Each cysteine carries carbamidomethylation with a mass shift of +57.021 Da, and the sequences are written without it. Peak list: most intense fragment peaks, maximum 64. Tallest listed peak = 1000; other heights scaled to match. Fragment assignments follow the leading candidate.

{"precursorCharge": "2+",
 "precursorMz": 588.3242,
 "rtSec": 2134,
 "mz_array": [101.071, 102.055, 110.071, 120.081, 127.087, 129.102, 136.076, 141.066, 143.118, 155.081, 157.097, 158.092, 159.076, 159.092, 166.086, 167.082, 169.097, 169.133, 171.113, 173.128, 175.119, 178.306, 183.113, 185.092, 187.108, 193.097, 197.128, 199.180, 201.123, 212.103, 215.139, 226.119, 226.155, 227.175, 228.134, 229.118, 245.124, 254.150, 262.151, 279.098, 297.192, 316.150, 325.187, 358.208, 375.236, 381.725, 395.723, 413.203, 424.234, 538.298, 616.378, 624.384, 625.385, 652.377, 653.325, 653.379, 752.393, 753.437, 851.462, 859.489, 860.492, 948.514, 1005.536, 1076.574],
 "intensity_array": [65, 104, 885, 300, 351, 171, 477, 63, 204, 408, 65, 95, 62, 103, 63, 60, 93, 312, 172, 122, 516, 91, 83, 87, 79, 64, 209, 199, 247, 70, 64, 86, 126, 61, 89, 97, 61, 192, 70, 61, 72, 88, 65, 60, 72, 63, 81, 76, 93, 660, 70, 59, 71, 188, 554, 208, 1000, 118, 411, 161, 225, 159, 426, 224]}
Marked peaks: 127.09 -> int GP-28, 136.08 -> Imm-Y, 143.12 -> a2, 155.08 -> int GP, 158.09 -> y1-17, 169.13 -> int PV-28, 171.11 -> b2, 173.13 -> int LS-28, 175.12 -> y1, 183.11 -> int LS-18, 197.13 -> int PV, 201.12 -> int LS, 226.12 -> int AGP, 228.13 -> b3, 245.12 -> y2-17, 254.15 -> int GPV, 262.15 -> y2, 279.10 -> int DY, 297.19 -> a4, 325.19 -> b4, 358.21 -> y3-17, 375.24 -> y3, 538.30 -> y4, 653.33 -> y5, 752.39 -> y6, 851.46 -> y7, 948.51 -> y8, 1005.54 -> y9, 1076.57 -> y10
Suggested sequence: VAGPVVDYLSR, probability 0.99
Mods: none
Elemental formula: C53H86N14O16
Mass error: -0.7 ppm
Matched intensity: 63%
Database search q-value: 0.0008
Protein: Saccharopine dehydrogenase (NAD(+), L-glutamate-forming) (O3P69_019927, A0AAW0SM31)
Precursor neutral mass: 1174.634 Da

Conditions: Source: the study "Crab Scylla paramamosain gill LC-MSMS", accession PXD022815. Source organism: Scylla paramamosain. The protease here was trypsin. MS/MS on Orbitrap Fusion Lumos, fragmentation by HCD.